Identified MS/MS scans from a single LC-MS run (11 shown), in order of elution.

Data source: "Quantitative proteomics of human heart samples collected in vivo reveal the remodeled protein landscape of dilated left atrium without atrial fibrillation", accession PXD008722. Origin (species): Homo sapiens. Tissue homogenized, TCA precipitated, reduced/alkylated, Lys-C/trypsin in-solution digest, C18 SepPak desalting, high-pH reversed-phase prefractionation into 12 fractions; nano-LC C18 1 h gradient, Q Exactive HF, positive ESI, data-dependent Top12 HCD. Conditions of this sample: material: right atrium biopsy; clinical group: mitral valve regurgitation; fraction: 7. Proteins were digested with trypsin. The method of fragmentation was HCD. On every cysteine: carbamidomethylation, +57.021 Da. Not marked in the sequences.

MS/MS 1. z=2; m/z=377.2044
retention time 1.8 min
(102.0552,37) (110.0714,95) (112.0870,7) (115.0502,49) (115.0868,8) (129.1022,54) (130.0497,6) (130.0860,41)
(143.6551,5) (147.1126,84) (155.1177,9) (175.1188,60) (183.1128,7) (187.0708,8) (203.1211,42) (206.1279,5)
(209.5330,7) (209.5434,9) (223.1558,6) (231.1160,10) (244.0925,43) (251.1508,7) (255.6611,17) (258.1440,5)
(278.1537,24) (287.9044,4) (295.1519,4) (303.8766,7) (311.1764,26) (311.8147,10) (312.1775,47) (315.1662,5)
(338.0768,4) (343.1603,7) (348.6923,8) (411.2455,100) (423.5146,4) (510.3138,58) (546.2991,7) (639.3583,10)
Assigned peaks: 175.1188 y1, 312.1775 y2, 411.2455 y3, 510.3138 y4, 255.6611 y4 2+, 639.3583 y5, 348.6923 y6 2+, 115.0502 b2, 244.0925 b3, 343.1603 b4, 295.1519 y2-NH3, 311.1764 y5-H2O 2+, 315.1662 a4, 187.0708 GE internal, 102.0552 imm E, 110.0714 imm H, 112.0870 imm R-NH3
Interpretation: GGEVVHR
Confidence: 99%
Monoisotopic mass: 752.3929 Da
Precursor mass error: +1.7 ppm

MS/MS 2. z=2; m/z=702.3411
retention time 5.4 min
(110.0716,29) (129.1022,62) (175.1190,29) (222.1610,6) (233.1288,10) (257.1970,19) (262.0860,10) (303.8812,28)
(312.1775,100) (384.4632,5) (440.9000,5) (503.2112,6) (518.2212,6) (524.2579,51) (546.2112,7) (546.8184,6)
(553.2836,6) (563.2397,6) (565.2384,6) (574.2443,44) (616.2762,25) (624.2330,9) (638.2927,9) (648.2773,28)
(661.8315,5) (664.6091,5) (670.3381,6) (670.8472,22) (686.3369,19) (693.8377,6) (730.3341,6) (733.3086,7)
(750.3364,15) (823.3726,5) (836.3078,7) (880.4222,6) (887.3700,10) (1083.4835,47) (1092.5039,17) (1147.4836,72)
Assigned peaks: 175.1190 y1, 312.1775 y2, 524.2579 y4, 887.3700 y7, 1147.4836 y9, 574.2443 y9 2+, 638.2927 y10 2+, 257.1970 b2, 880.4222 b7, 1092.5039 b9, 823.3726 y7-CH4SO, 1083.4835 y9-CH4SO, 565.2384 y9-H2O 2+, 670.3381 prec-CH4SO 2+, 624.2330 PYTM(+15.99)D internal, 110.0716 imm H
Interpretation: KKPYTM(+15.99)DPDHR
Confidence: 99%
Monoisotopic mass: 1402.6663 Da
Precursor mass error: +0.9 ppm

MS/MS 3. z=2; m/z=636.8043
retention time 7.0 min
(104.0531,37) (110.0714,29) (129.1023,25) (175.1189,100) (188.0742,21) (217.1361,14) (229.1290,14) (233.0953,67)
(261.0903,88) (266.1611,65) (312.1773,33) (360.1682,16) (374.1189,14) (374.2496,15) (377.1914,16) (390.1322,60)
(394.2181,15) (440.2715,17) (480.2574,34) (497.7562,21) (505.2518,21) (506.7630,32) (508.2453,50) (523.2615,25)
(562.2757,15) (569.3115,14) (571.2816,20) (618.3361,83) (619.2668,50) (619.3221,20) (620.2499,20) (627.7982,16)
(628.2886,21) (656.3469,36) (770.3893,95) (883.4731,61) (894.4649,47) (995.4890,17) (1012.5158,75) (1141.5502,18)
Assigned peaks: 175.1189 y1, 312.1773 y2, 440.2715 y3, 569.3115 y4, 656.3469 y5, 770.3893 y6, 883.4731 y7, 1012.5158 y8, 506.7630 y8 2+, 1141.5502 y9, 571.2816 y9 2+, 261.0903 b2, 390.1322 b3, 995.4890 y8-NH3, 497.7562 y8-H2O 2+, 562.2757 y9-H2O 2+, 233.0953 a2, 627.7982 prec-H2O 2+, 628.2886 prec-NH3 2+, 266.1611 KH internal, 104.0531 imm M, 110.0714 imm H
Interpretation: MEELNSEKHR
Confidence: 99%
Monoisotopic mass: 1271.5928 Da
Precursor mass error: +1.0 ppm

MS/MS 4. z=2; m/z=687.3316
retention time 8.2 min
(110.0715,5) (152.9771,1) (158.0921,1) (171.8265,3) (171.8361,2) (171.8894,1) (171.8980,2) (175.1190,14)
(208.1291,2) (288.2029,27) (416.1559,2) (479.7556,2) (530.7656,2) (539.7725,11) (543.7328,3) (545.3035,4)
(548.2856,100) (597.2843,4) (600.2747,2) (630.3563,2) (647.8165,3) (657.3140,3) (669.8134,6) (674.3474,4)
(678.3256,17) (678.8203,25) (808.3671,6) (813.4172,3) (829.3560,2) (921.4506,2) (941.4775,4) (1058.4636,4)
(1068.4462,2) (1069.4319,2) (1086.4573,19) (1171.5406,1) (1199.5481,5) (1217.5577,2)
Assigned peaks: 175.1190 y1, 288.2029 y2, 545.3035 y4, 674.3474 y5, 479.7556 y7 2+, 548.2856 y8 2+, 416.1559 b3, 829.3560 b6, 1086.4573 b8, 543.7328 b8 2+, 1199.5481 b9, 600.2747 b9 2+, 158.0921 y1-NH3, 657.3140 y5-NH3, 813.4172 y6-NH3, 941.4775 y7-NH3, 539.7725 y8-NH3 2+, 597.2843 y9-NH3 2+, 1068.4462 b8-H2O, 1069.4319 b8-NH3, 1058.4636 a8, 1171.5406 a9, 678.3256 prec-H2O 2+, 678.8203 prec-NH3 2+, 110.0715 imm H
Interpretation: YDHQREQELR
Confidence: 99%
Monoisotopic mass: 1372.6484 Da
Precursor mass error: +0.2 ppm

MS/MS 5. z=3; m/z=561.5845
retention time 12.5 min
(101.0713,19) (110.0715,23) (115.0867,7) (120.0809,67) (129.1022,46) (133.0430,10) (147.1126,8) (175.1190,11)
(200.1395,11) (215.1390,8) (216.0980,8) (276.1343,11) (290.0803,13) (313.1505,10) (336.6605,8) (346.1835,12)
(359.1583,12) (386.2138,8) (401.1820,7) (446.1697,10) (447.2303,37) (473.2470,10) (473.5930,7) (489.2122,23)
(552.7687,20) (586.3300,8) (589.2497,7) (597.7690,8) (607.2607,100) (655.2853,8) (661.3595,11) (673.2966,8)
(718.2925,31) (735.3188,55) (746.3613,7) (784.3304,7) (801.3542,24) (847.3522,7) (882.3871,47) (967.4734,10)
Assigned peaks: 175.1190 y1, 346.1835 y3, 447.2303 y4, 607.2607 y5, 735.3188 y6, 882.3871 y7, 597.7690 y10 2+, 200.1395 b2, 489.2122 b4, 673.2966 b6, 801.3542 b7, 401.1820 b7 2+, 589.2497 y5-H2O, 718.2925 y6-NH3, 359.1583 y6-H2O 2+, 655.2853 b6-H2O, 784.3304 b7-NH3, 216.0980 SQ internal, 276.1343 QF internal, 290.0803 CE internal, 313.1505 PSQ internal, 101.0713 imm Q, 120.0809 imm F, 133.0430 imm C(cam)
Interpretation: AKCEPSQFQCTNGR
Confidence: 99%
Monoisotopic mass: 1681.7301 Da
Precursor mass error: +0.9 ppm

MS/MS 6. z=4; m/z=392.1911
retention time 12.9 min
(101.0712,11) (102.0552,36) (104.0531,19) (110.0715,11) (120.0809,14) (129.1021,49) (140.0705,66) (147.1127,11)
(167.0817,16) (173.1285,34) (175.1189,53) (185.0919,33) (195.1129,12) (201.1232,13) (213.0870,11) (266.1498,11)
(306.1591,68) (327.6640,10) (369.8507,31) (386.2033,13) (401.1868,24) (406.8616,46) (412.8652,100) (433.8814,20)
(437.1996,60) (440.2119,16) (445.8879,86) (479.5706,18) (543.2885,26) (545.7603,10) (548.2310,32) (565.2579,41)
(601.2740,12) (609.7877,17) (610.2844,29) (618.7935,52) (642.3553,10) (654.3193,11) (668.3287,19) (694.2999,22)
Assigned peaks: 175.1189 y1, 306.1591 y2, 437.1996 y3, 565.2579 y4, 694.2999 y5, 369.8507 y8 3+, 618.7935 y9 2+, 412.8652 y9 3+, 668.3287 y10 2+, 445.8879 y10 3+, 479.5706 y11 3+, 548.2310 y4-NH3, 545.7603 y8-NH3 2+, 609.7877 y9-H2O 2+, 610.2844 y9-NH3 2+, 213.0870 b2-H2O, 102.0552 a1, 173.1285 TV-CO internal, 201.1232 TV internal, 386.2033 KEQ internal, 543.2885 EREK internal, 101.0712 imm Q, 104.0531 imm M
Interpretation: ETVEREKEQMMR
Confidence: 99%
Monoisotopic mass: 1564.7338 Da
Precursor mass error: +1.0 ppm

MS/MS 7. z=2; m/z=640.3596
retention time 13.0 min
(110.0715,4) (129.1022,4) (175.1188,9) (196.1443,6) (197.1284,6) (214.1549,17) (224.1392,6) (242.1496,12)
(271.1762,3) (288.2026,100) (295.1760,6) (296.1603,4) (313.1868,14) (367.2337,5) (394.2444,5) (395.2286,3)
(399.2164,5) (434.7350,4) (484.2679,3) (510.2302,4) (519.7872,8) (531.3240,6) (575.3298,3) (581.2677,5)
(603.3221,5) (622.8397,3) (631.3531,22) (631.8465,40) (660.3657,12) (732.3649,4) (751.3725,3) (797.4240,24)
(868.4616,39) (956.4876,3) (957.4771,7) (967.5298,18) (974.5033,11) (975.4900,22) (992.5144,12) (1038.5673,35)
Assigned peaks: 175.1188 y1, 288.2026 y2, 531.3240 y4, 660.3657 y5, 797.4240 y6, 399.2164 y6 2+, 868.4616 y7, 434.7350 y7 2+, 967.5298 y8, 484.2679 y8 2+, 1038.5673 y9, 519.7872 y9 2+, 242.1496 b2, 313.1868 b3, 992.5144 b9, 271.1762 y2-NH3, 224.1392 b2-H2O, 295.1760 b3-H2O, 296.1603 b3-NH3, 394.2444 b4-H2O, 395.2286 b4-NH3, 603.3221 b6-NH3, 732.3649 b7-NH3, 974.5033 b9-H2O, 975.4900 b9-NH3, 214.1549 a2, 631.3531 prec-H2O 2+, 631.8465 prec-NH3 2+, 510.2302 HEKD internal, 110.0715 imm H
Interpretation: QLAVAHEKDIR
Confidence: 99%
Monoisotopic mass: 1278.7044 Da
Precursor mass error: +0.2 ppm

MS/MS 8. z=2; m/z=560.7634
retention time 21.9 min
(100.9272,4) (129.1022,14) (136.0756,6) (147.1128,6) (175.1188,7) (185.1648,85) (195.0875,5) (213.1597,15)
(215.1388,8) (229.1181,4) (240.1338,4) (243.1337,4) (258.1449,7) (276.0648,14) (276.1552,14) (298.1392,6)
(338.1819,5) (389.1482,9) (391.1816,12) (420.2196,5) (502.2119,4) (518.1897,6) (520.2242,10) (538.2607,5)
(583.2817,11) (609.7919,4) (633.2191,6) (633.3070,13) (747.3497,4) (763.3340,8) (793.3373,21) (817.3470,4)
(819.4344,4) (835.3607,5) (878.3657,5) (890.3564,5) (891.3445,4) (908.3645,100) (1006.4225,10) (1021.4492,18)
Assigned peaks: 147.1128 y1, 276.1552 y2, 391.1816 y3, 520.2242 y4, 633.3070 y5, 793.3373 y6, 908.3645 y7, 1021.4492 y8, 213.1597 b2, 129.1022 y1-H2O, 258.1449 y2-H2O, 502.2119 y4-H2O, 890.3564 y7-H2O, 891.3445 y7-NH3, 185.1648 a2, 215.1388 LE-CO internal, 229.1181 ID internal, 243.1337 LE internal, 276.0648 DC internal, 389.1482 IDC internal, 518.1897 DCLE internal
Interpretation: VIDCLEDEK
Confidence: 99%
Monoisotopic mass: 1119.5118 Da
Precursor mass error: +0.4 ppm

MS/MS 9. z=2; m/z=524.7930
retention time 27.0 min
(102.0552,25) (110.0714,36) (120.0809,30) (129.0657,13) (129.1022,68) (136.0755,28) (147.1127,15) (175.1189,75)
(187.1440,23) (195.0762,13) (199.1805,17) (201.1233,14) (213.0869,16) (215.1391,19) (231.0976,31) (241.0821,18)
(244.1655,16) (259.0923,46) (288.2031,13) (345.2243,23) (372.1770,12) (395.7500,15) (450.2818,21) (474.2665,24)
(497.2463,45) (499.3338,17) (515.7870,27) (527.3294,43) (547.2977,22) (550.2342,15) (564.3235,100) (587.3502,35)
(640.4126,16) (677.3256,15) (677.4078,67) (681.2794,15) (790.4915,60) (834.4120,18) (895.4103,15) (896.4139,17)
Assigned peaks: 175.1189 y1, 450.2818 y3, 564.3235 y4, 677.4078 y5, 790.4915 y6, 395.7500 y6 2+, 259.0923 b2, 372.1770 b3, 547.2977 y4-NH3, 241.0821 b2-H2O, 102.0552 a1, 231.0976 a2, 515.7870 prec-H2O 2+, 120.0809 imm F
Interpretation: EELINFKR
Confidence: 99%
Monoisotopic mass: 1047.5713 Da
Precursor mass error: +0.1 ppm

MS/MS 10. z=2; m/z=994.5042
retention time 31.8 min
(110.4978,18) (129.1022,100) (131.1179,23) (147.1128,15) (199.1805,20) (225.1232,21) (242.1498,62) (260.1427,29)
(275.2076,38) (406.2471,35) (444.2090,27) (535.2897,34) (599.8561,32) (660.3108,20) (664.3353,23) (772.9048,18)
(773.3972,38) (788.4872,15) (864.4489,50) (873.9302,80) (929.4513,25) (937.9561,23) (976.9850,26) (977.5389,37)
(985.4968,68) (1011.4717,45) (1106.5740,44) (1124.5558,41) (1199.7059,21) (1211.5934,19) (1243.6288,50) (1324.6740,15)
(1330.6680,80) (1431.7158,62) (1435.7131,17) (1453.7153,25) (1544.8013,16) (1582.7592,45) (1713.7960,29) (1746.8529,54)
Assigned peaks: 147.1128 y1, 275.2076 y2, 406.2471 y3, 535.2897 y4, 664.3353 y5, 864.4489 y7, 977.5389 y8, 1106.5740 y9, 1243.6288 y10, 1330.6680 y11, 1431.7158 y12, 1544.8013 y13, 772.9048 y13 2+, 1746.8529 y15, 873.9302 y15 2+, 937.9561 y16 2+, 242.1498 b2, 444.2090 b4, 1011.4717 b9, 1124.5558 b10, 1211.5934 b11, 1324.6740 b12, 1453.7153 b13, 1582.7592 b14, 1713.7960 b15, 129.1022 y1-H2O, 929.4513 y16-NH3 2+, 225.1232 b2-NH3, 1435.7131 b13-H2O, 985.4968 prec-H2O 2+, 260.1427 MK internal
Interpretation: IQSDLTSHEISLEEMKK
Confidence: 99%
Monoisotopic mass: 1986.9932 Da
Precursor mass error: +0.3 ppm

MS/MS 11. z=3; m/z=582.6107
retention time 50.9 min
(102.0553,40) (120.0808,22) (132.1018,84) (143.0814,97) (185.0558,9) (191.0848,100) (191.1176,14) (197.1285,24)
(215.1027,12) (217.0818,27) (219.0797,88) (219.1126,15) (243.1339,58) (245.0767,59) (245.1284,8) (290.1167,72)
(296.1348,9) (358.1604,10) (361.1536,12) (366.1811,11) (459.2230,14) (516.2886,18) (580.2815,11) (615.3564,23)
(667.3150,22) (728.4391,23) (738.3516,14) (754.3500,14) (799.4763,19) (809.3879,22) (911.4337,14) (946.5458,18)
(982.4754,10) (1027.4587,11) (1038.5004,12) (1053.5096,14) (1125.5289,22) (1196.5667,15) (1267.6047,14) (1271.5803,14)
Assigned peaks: 132.1018 y1, 219.0797 b2, 290.1167 b3, 361.1536 b4, 1027.4587 b11, 1271.5803 b13, 243.1339 y2-H2O, 358.1604 y3-H2O, 191.0848 a2, 143.0814 AA internal, 215.1027 VD internal, 217.0818 DE-CO internal, 245.0767 DE internal, 245.1284 PF internal, 296.1348 GHT internal, 459.2230 PFVD internal, 102.0553 imm E, 120.0808 imm F
Interpretation: SMAASGNLGHTPFVDEL
Confidence: 90%
Monoisotopic mass: 1744.8090 Da
Precursor mass error: +0.7 ppm
Apparently also in the isolation window: AFFALVANGVR (2+, m/z 582.83): 219.1126 b2, 366.1811 b3, 516.2886 y5, 615.3564 y6, 728.4391 y7, 799.4763 y8, 946.5458 y9